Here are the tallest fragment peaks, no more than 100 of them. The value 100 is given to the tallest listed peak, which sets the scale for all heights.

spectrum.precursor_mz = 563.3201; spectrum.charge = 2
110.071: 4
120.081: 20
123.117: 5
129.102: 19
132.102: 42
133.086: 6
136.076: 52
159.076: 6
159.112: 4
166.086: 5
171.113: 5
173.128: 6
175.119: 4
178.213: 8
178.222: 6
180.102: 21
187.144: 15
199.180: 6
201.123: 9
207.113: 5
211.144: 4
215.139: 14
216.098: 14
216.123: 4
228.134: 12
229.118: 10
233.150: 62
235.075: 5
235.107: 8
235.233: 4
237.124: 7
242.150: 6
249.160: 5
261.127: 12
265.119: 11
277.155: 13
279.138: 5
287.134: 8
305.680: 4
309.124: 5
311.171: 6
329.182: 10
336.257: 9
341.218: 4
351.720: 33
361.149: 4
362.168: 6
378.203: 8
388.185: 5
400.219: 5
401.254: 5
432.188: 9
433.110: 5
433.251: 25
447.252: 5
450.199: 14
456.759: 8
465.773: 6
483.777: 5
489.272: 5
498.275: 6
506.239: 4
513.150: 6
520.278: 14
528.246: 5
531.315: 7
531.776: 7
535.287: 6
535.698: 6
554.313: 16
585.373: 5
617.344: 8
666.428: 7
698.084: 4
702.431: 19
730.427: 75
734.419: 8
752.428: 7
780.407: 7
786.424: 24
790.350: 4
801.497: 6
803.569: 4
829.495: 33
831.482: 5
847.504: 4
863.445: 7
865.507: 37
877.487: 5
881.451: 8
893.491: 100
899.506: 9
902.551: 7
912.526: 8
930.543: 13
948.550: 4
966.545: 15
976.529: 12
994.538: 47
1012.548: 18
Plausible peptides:
#1 IM(ox)LRSIYTI (secure)
Error: -0.6 ppm
Bonds covered: 7 of 8
Protein: Inositol 1,4,5-trisphosphate-gated calcium channel ITPR2 (ITPR2, Q14571)
Location: 2294-2302
Species: Homo sapiens
Measured neutral mass: 1124.626 Da
Order taken from the database: R4-S5
Matched peaks:
132.102  y1
136.076  imm Y
173.128  internal SI-CO
201.123  internal SI
215.139  y2-H2O
233.150  y2
237.124  internal YT-CO
249.160  internal IY-CO
261.127  b2
265.119  internal YT
277.155  internal IY
378.203  y3-H2O
447.252  b7++
554.313  parent-H2O++
617.344  b5
666.428  b6-CH4SO
702.431  a6
730.427  b6
734.419  y6-H2O
752.428  y6
829.495  b7-CH4SO
847.504  y7-H2O
865.507  y7
893.491  b7
930.543  b8-CH4SO
948.550  y8-CH4SO
966.545  a8
976.529  b8-H2O
994.538  b8
1012.548  y8

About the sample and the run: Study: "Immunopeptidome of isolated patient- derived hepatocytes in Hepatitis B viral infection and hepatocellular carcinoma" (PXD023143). Sampled organism(s): Homo sapiens. The peptides were not produced by a protease digestion step. Note that the data were acquired on Orbitrap Fusion Lumos with HCD fragmentation.